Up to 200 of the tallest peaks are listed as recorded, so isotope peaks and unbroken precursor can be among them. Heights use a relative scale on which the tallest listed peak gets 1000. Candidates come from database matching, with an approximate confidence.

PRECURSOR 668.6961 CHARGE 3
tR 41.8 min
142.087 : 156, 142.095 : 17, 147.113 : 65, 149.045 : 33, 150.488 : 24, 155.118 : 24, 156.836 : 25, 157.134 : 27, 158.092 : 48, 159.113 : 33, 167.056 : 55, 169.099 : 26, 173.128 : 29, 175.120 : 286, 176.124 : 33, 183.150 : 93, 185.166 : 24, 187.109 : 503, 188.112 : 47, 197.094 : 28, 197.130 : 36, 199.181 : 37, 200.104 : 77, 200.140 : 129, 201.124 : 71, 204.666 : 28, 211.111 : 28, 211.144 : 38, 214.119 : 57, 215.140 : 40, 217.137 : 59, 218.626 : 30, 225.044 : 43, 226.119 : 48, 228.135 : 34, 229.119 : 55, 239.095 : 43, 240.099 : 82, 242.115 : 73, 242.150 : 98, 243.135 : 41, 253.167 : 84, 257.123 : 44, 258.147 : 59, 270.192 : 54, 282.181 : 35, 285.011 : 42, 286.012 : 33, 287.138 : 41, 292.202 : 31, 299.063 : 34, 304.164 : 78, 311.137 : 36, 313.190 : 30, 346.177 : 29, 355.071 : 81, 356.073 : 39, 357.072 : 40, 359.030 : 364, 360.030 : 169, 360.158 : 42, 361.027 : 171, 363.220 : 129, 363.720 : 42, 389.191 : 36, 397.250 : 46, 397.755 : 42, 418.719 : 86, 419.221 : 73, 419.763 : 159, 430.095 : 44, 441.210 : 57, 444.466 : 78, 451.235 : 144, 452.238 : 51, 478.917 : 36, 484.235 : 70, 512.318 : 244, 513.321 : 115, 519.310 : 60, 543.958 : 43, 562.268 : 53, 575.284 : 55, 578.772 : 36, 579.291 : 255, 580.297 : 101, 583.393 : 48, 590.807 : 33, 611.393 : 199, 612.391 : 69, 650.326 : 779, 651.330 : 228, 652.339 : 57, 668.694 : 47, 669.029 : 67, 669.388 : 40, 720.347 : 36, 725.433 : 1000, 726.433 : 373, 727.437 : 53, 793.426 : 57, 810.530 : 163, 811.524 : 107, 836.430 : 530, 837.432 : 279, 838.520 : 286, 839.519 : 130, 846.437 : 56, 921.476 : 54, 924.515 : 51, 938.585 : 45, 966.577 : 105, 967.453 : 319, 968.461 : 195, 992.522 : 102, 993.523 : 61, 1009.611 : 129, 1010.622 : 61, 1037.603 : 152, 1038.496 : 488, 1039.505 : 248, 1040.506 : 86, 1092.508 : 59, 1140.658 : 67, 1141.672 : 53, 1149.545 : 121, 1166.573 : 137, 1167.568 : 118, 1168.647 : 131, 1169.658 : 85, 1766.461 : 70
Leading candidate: LRLEVNLQAMK(+58.01)AQFER
Posterior probability: 75%
Also possible: another sequence or form (25%)
Ions assigned:
m/z 158.09: y1-NH3
m/z 175.12: y1
m/z 176.12: y1 isotope
m/z 200.10: internal QA
m/z 200.14: internal NL-CO
m/z 201.12: internal EV-CO
m/z 214.12: internal VN
m/z 215.14: internal LE-CO
m/z 226.12: y3++
m/z 228.14: internal NL
m/z 229.12: internal EV
m/z 242.15: internal LQ
m/z 243.14: internal LE
m/z 253.17: b2-NH3
m/z 258.15: internal K(+58.01)A
m/z 270.19: b2
m/z 287.14: y2-NH3
m/z 304.16: y2
m/z 313.19: internal LQA
m/z 363.22: b6++
m/z 363.72: b6++ isotope
m/z 418.72: y6++
m/z 419.22: y6++ isotope
m/z 419.76: b7++
m/z 451.24: y3
m/z 452.24: y3 isotope
m/z 484.24: y7++
m/z 512.32: b4
m/z 513.32: b4 isotope
m/z 519.31: b9++
m/z 562.27: y4-NH3
m/z 575.28: y9-NH3++
m/z 579.29: y4
m/z 580.30: y4 isotope
m/z 583.39: a5
m/z 611.39: b5
m/z 612.39: b5 isotope
m/z 650.33: y5
m/z 651.33: y5 isotope
m/z 652.34: y5 2nd isotope
m/z 668.69: precursor+++
m/z 669.03: precursor+++ isotope
m/z 725.43: b6
m/z 726.43: b6 isotope
m/z 727.44: b6 2nd isotope
m/z 836.43: y6
m/z 837.43: y6 isotope
m/z 838.52: b7
m/z 839.52: b7 isotope
m/z 938.59: a8
m/z 966.58: b8
m/z 967.45: y7
m/z 968.46: y7 isotope
m/z 1037.60: b9
m/z 1038.50: y8
m/z 1039.51: y8 isotope
m/z 1040.51: y8 2nd isotope
m/z 1140.66: a10
m/z 1149.55: y9-NH3
m/z 1166.57: y9
m/z 1167.57: y9 isotope
m/z 1168.65: b10
m/z 1169.66: b10 isotope

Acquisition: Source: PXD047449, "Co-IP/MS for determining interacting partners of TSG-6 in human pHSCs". Biological source: Homo sapiens. The sample: material: primary hepatic stellate cells; treatment: vehicle (PBS); time: 2 h; extract: anti-His tag co-immunoprecipitation. Proteins were subjected to digestion with trypsin. Note that the data were acquired on Orbitrap Fusion with HCD fragmentation.